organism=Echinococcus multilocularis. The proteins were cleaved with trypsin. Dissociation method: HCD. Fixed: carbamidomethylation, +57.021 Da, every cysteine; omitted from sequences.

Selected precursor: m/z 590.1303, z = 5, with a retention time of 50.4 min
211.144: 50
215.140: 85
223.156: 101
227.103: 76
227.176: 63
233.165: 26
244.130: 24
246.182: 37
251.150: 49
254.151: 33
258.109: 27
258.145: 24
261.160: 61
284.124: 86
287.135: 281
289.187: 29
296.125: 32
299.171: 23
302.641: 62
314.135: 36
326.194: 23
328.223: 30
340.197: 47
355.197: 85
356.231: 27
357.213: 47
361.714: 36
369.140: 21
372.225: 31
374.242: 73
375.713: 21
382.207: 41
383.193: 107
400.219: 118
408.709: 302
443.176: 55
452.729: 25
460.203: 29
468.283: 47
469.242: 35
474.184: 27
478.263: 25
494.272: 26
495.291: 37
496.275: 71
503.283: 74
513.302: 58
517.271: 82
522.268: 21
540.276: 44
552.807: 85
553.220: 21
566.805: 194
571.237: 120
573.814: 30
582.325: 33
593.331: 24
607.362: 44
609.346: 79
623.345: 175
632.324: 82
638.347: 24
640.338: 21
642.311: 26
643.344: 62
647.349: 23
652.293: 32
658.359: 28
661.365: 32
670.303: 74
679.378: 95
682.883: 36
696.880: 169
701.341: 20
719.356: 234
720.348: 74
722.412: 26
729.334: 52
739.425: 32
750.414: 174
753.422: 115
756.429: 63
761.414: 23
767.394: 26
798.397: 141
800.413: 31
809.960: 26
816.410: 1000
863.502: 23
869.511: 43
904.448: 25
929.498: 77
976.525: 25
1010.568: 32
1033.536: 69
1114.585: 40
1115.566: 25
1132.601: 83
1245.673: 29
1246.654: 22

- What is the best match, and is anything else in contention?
  APGGKEPLPEGVLFLLLTGQIPSEEQVK
Conf.: secure, 99%
Could also be: none in contention

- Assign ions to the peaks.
  246.182 is y2+, 374.242 is y3+, 503.283 is y4+, 632.324 is y5+, 719.356 is y6+, 816.410 is y7+, 408.709 is y7++, 929.498 is y8+, 1114.585 is y10+, 540.276 is b6+, 750.414 is b8+, 375.713 is b8++, 976.525 is b10+, 1033.536 is b11+, 517.271 is b11++, 1132.601 is b12+, 566.805 is b12++, 1245.673 is b13+, 623.345 is b13++, 696.880 is b14++, 753.422 is b15++, 809.960 is b16++, 356.231 is y3-H2O+, 357.213 is y3-NH3+, 701.341 is y6-H2O+, 798.397 is y7-H2O+, 522.268 is b6-H2O+, 1115.566 is b12-NH3+, 211.144 is PL internal, 215.140 is LT internal, 227.103 is EP internal, 227.176 is LL internal, 233.165 is LF-CO internal, 258.109 is EQ internal, 258.145 is KE internal, 261.160 is LF internal, 284.124 is PEG internal, 287.135 is TGQ internal, 296.125 is PSE-H2O internal, 299.171 is GQI internal, 314.135 is PSE internal, 328.223 is LLT internal, 340.197 is PGGK internal, 355.197 is KEP internal, 383.193 is PEGV internal, 400.219 is LTGQ internal, 443.176 is PSEE internal, 468.283 is KEPL internal, 469.242 is PGGKE internal, 474.184 is SEEQ internal, 496.275 is PEGVL internal, 571.237 is PSEEQ internal, 593.331 is PLPEGV internal, 643.344 is PEGVLF internal, 670.303 is PSEEQV internal
Probably co-isolated: HISGVILFHETVYQK, charge 3, m/z 590.99; its peaks: 251.150 is b2+, 494.272 is b5+, 638.347 is y5+, 767.394 is y6+, 904.448 is y7+